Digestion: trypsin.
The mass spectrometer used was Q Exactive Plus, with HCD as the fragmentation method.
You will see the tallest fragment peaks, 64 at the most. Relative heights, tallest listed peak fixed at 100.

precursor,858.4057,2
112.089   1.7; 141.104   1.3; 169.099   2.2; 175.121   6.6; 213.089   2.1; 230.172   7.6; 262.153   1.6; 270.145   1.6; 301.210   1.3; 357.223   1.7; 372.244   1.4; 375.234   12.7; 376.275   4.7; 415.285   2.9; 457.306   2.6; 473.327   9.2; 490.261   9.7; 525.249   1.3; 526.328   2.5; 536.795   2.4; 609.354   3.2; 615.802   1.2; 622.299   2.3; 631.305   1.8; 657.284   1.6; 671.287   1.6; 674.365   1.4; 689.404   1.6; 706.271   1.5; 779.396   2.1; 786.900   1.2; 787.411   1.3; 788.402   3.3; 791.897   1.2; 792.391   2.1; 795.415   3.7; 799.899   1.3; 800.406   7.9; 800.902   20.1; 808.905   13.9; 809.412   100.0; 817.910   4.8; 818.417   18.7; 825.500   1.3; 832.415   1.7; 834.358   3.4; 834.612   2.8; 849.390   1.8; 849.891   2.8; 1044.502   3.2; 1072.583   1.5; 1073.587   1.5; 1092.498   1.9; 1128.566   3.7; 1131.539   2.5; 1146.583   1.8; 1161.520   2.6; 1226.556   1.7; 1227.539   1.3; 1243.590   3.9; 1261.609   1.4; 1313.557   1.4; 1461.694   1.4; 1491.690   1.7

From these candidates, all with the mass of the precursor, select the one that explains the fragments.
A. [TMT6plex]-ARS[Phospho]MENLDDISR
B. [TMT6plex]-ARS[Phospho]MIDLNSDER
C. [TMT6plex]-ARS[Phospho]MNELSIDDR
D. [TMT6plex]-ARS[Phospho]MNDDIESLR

[TMT6plex]-ARS[Phospho]MENLDDISR, listed as A. Ion types: b and y; matched: 10 for A, 4 for B, 4 for C and 6 for D.

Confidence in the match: 0.99
Annotated peaks:
175.121  y1
230.172  cleaved tag
262.153  y2
301.210  b1
357.223  y3-18
375.234  y3
457.306  b2
490.261  y4
526.328  b3-98
622.299  b9-98^2+
671.287  b9^2+
809.412  prec-98^2+
832.415  y7
849.390  prec-18^2+
849.891  prec-17^2+
1092.498  y9
1128.566  b8-98
1161.520  y10-98
1226.556  b8
1243.590  b9-98